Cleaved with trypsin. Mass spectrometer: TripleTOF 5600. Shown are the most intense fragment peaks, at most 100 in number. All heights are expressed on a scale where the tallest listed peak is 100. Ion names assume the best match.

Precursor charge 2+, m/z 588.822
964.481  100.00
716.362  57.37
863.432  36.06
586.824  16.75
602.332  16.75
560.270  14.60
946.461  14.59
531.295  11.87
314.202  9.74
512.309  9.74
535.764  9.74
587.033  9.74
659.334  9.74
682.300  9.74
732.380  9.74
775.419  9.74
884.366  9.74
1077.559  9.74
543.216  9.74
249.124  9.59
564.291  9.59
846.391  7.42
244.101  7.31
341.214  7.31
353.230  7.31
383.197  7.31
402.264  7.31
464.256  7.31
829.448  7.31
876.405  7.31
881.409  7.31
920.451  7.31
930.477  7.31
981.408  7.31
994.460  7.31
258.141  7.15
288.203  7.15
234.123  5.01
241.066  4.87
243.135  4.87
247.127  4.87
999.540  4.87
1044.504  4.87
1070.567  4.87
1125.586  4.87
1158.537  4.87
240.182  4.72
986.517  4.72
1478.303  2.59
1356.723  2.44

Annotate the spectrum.
314.202 (b3); 531.295 (y4); 602.332 (y5); 716.362 (y6); 846.391 (y7-NH3); 863.432 (y7); 946.461 (y8-H2O); 964.481 (y8); 1077.559 (y9)

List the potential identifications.
VITFNAQLDR
How sure: 0.99

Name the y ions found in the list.
y4, y5, y6, y7, y8 and y9.